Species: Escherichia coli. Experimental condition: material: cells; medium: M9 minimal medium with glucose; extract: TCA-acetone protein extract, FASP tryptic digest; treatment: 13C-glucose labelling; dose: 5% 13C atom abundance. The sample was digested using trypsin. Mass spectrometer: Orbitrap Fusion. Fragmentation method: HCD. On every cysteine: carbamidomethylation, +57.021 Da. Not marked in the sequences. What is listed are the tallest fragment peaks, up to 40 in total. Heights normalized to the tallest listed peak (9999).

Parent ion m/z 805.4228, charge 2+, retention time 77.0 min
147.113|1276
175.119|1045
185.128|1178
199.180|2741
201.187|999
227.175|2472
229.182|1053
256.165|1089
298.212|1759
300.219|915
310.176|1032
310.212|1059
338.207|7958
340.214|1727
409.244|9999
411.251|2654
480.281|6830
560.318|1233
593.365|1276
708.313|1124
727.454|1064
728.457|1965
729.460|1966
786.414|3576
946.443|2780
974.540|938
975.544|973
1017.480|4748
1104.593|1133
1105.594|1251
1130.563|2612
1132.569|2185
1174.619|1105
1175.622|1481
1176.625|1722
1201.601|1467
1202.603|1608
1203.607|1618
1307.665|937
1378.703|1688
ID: [-17.0265]-QLLAALACPEHLYK (almost certain, 99%)
Modified residues: cyclisation to pyroglutamate on the N-terminus | Molecular formula: C74H116N18O20S | Monoisotopic mass: 1608.8334 Da | Share of listed intensity explained: 68% | Backbone bonds with an ion: 9 of 13 | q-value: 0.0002 | Protein match: NH(3)-dependent NAD(+) synthetase (nadE, P18843) | Protein positions: 194-207 | Species: Escherichia coli | Neutral mass: 1608.831 Da
Identified fragments: y1 (147.113), y2 (310.176), y4 (560.318), y6 (786.414), y7 (946.443), y8 (1017.480), y9 (1130.563), y10 (1201.601), b3 (338.207), b4 (409.244), b5 (480.281), b6 (593.365), a3 (310.212), int(LA) (185.128), int(LL-CO) (199.180), int(LL) (227.175), int(LAA) (256.165), int(LLA) (298.212), y10 iso1 (1202.603), y10 iso2 (1203.607)